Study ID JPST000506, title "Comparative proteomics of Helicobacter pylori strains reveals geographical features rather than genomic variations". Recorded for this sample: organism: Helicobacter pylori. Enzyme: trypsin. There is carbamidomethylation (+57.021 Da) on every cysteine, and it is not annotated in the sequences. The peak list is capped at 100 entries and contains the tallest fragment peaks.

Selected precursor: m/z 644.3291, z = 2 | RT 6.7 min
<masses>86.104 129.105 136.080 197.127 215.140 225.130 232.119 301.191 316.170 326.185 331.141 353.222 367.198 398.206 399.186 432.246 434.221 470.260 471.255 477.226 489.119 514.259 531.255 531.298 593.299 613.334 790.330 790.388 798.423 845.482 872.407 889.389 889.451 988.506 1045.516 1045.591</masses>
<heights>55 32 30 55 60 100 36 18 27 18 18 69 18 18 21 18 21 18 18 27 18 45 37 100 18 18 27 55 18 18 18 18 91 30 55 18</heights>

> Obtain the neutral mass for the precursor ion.
Result 1286.644 Da; calc: (m/z − 1.00728) × 2.

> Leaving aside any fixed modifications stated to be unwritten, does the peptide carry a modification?
No modification to report.

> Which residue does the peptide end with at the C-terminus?
R, that is, arginine.

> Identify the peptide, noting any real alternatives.
- ELGVVCVPTSAR	0.99

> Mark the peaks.
197.127 (internal-VP), 215.140 (a2), 225.130 (b2-H2O), 316.170 (y3-NH3), 434.221 (y4), 514.259 (y5-NH3), 531.298 (y5), 613.334 (y6-NH3), 790.388 (y7), 872.407 (y8-NH3), 889.451 (y8), 988.506 (y9), 1045.516 (y10)

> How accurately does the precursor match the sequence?
The deviation from the calculated m/z of 644.3399 is -16.8 ppm.

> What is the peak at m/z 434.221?
m/z 434.221 is due to y4, that is, the last 4 residues (TSAR), charge 1+.

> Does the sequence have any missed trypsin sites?
No missed sites.

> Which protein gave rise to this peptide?
Fe(2+) transporter FeoB (feoB, O25396, Helicobacter pylori), residues 136 to 147.